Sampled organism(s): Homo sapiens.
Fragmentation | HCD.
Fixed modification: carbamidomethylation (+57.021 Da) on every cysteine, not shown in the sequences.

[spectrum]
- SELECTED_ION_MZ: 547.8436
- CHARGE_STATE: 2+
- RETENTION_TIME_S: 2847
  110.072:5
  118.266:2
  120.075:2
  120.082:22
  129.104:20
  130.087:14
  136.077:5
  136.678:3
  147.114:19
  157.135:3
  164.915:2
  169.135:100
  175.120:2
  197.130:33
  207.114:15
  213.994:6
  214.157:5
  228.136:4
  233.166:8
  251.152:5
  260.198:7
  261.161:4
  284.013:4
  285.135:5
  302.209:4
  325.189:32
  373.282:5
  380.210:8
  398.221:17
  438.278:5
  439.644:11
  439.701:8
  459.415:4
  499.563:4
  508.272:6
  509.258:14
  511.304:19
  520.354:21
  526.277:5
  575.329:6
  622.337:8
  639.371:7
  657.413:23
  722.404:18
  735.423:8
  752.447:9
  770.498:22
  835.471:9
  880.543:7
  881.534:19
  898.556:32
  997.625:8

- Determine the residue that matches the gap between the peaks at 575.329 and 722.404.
  Observed 147.075, residue mass 147.068, matched to phenylalanine (F).

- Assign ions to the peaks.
  a2 at 169.135; b2 at 197.130; b3 at 325.189; y7 at 898.556; y5 at 657.413; y6 at 770.498; imm F at 120.082; y4 at 520.354; y1-H2O at 129.104; y7-NH3 at 881.534; internal IHFL at 511.304; y1 at 147.114; b6 at 722.404; internal IHF at 398.221; y1-NH3 at 130.087; y8 at 997.625; internal FL-CO at 233.166; y2 at 260.198; b5 at 575.329; internal QIHF at 526.277; imm H at 110.072; internal HF at 285.135; b4 at 438.278; y3 at 373.282; internal IH at 251.152; internal VQ at 228.136; internal FL at 261.161

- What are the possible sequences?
  PVQIHFLLK
Confidence in the match: very strong, 99%

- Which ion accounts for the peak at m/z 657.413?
  Ion y5 is the peak at m/z 657.413: the last 5 residues (HFLLK), charge 1+.

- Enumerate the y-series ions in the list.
  y1, y2, y3, y4, y5, y6, y7 and y8.

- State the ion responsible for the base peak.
  m/z: 169.135 | Ion: a2 | Description: the first 2 residues (PV), charge 1+, minus CO